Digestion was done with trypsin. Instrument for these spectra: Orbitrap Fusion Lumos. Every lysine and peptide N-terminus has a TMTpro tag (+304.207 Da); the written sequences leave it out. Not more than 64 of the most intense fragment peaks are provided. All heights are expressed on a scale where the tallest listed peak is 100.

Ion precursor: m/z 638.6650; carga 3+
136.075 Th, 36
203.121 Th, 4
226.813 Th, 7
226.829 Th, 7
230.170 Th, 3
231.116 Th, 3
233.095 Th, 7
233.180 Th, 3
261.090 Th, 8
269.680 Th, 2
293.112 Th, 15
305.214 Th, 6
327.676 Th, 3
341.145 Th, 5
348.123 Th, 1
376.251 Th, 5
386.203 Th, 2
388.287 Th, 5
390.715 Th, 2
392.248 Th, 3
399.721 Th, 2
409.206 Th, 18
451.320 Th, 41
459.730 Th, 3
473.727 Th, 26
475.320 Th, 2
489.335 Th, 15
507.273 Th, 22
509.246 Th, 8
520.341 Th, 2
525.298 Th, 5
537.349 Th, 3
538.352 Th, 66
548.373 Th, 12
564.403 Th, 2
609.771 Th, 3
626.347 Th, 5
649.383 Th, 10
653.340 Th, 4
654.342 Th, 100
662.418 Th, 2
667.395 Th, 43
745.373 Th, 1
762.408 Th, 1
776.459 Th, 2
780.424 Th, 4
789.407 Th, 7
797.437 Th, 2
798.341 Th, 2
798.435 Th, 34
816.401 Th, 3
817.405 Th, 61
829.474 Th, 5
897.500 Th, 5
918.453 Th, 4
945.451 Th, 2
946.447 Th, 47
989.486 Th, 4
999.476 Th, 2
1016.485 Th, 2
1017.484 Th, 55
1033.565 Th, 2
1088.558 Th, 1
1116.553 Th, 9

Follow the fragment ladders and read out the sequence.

The precursor appears at m/z 638.6650 with charge 3+; its neutral mass is 1912.973 Da.

From a start of water plus a proton (19.018), the y ions read from the C-terminal end:
y1 451.320: +432.302 = K(+304.21)
y2 538.352: +87.032 = S
y3 667.395: +129.043 = E
y4 798.435: +131.040 = M
y5 897.500: +99.065 = V
Remaining mass between the last y ion and MH+: 1016.48 = unidentified residues

b series, N-terminal residue first, counted from a proton (1.007):
b1 392.248: +391.241 = S with the terminal +304.21
b2 507.273: +115.025 = D
b3 654.342: +147.069 = F
b4 817.405: +163.063 = Y
b5 946.447: +129.042 = E
b6 1017.484: +71.037 = A
b7 1116.553: +99.069 = V

The matched sequence, SDFYEAVMESK, has a theoretical mass of 1912.974 Da.

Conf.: 0.99
Annotation: [(136.075, "immonium Y"), (203.121, "internal VM-CO"), (231.116, "internal VM"), (233.095, "internal ME-CO"), (261.090, "internal ME"), (269.680, "y2(2+)"), (293.112, "internal YE"), (305.214, "whole tag"), (348.123, "internal MES"), (390.715, "y4-H2O(2+)"), (392.248, "b1"), (399.721, "y4(2+)"), (451.320, "y1"), (507.273, "b2"), (520.341, "y2-H2O"), (538.352, "y2"), (626.347, "a3"), (649.383, "y3-H2O"), (654.342, "b3"), (667.395, "y3"), (780.424, "y4-H2O"), (789.407, "a4"), (798.435, "y4"), (817.405, "b4"), (897.500, "y5"), (918.453, "a5"), (946.447, "b5"), (989.486, "a6"), (999.476, "b6-H2O"), (1017.484, "b6"), (1088.558, "a7"), (1116.553, "b7")]